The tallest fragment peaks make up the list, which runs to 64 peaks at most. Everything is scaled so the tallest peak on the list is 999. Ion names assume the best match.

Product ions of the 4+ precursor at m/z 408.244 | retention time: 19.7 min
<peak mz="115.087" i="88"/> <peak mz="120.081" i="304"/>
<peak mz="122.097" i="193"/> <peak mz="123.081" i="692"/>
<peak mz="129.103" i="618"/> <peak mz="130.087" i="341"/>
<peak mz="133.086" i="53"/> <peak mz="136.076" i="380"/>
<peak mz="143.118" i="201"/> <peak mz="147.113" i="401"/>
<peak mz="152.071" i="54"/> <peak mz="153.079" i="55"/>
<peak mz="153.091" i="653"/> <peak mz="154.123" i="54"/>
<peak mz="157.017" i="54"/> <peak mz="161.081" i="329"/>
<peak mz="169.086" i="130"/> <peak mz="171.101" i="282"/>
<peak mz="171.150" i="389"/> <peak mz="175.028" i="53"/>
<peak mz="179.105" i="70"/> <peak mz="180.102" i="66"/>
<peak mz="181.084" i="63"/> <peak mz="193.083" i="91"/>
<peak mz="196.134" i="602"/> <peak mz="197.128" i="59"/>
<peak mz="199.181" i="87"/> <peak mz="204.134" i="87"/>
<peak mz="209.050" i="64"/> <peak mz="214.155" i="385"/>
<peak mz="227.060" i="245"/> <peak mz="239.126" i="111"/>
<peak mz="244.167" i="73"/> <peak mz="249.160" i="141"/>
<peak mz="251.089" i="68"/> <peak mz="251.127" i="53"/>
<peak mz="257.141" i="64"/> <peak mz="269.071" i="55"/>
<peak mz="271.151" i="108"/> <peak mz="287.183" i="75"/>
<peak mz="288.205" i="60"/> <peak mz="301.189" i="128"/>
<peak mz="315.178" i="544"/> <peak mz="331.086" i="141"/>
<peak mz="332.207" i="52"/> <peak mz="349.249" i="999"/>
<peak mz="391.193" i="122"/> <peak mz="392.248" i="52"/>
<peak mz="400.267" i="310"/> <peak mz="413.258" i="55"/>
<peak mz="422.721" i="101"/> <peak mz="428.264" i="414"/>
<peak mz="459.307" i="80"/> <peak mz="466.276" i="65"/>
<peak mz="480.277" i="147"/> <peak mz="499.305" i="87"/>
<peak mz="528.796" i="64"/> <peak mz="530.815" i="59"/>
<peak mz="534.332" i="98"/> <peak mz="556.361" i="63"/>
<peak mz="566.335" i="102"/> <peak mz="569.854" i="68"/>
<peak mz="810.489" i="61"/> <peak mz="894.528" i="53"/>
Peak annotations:
147.11  y1 +K
530.82  y9++
566.34  y10++ +A
315.18  b3 +RTG
428.26  b4 +I
499.31  b5 +A
413.26  b8++ +AVR
129.10  y1-H2O
130.09  y1-NH3
534.33  y10-CH4SO++
287.18  a3
400.27  a4
Proposed peptide: RTGIAAVRIAVEM(+15.99)VK
Assignment confidence: high, 90%
Modifications: oxidation on M13 | Molecular formula: C70H128N22O20S | Calculated monoisotopic mass: 1628.9396 Da | From protein: Pyruvate, phosphate dikinase (ppdK, A0A0K2GF53) | Location: 345-359 | Observed mass: 1628.947 Da | Order not shown by the fragments: R1-G3, V7-R8, I9-V14

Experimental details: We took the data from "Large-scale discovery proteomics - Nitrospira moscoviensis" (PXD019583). Origin (species): Nitrospira moscoviensis. Soluble proteins: bead/sonication lysis, TCA precipitation, urea, DTT/IAM, trypsin, high pH RP fractionation (8 fractions). Membranes: French press, ultracentrifugation, DDM solubilisation, LysC/trypsin/chymotrypsin digests, Oasis HLB. Nano-LC DDA on Q Exactive Plus, duplicate injections. The digestion used trypsin.